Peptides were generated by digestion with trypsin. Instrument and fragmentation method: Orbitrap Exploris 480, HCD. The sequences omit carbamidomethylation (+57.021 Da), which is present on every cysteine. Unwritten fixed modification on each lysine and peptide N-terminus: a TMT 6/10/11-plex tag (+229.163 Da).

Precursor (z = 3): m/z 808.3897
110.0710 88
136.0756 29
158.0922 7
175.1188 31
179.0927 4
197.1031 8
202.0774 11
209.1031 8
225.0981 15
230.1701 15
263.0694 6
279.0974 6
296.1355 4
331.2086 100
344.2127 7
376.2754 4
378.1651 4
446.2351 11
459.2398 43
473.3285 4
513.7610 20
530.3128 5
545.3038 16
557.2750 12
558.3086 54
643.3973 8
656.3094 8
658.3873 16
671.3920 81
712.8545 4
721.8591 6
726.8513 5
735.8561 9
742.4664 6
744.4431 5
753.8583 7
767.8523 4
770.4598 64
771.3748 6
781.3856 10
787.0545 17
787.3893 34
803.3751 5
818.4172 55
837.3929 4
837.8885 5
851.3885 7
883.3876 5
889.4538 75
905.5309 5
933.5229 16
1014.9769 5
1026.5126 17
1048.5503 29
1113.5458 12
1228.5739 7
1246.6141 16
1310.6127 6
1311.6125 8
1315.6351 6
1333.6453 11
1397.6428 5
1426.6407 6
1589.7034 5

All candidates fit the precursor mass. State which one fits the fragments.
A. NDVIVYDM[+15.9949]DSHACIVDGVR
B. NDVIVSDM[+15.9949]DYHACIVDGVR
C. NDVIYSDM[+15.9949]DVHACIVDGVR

A, NDVIVYDM[+15.9949]DSHACIVDGVR. Per candidate, the matched b and y ions number 24 for A, 18 for B and 18 for C.

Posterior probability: 99%
Fragment ions: y(3) = 331.2086 | imm(H) = 110.0710 | b(4) = 671.3920 | y(8) = 889.4538 | b(5) = 770.4598 | y(7) = 818.4172 | b(3) = 558.3086 | b(2) = 459.2398 | prec-CH4SO³⁺ 13C = 787.3893 | y(1) = 175.1188 | imm(Y) = 136.0756 | b(7) = 1048.5503 | y(9)²⁺ = 513.7610 | prec-CH4SO³⁺ = 787.0545 | y(9) = 1026.5126 | y(5) = 545.3038 | y(6) = 658.3873 | b(6) = 933.5229 | b(9)-CH4SO = 1246.6141 | intact tag = 230.1701 | SH internal = 225.0981 | y(10)²⁺ = 557.2750 | y(10) = 1113.5458 | b(10)-CH4SO = 1333.6453 | y(4) = 446.2351 | y(12)-CH4SO = 1311.6125 | HA internal = 209.1031 | a(4) = 643.3973 | SH-CO internal = 197.1031 | y(11) = 1228.5739 | y(1)-NH3 = 158.0922 | b(1) = 344.2127 | a(5) = 742.4664 | y(13)-CH4SO = 1426.6407 | DM[+15.9949] internal = 263.0694 | b(9) = 1310.6127 | YD internal = 279.0974 | y(14)-CH4SO = 1589.7034 | b(12)²⁺ = 803.3751 | a(3) = 530.3128 | b(10) = 1397.6428 | b(13)²⁺ = 883.3876 | a(6) = 905.5309 | SHA internal = 296.1355 | VYD internal = 378.1651 | b(11)²⁺ = 767.8523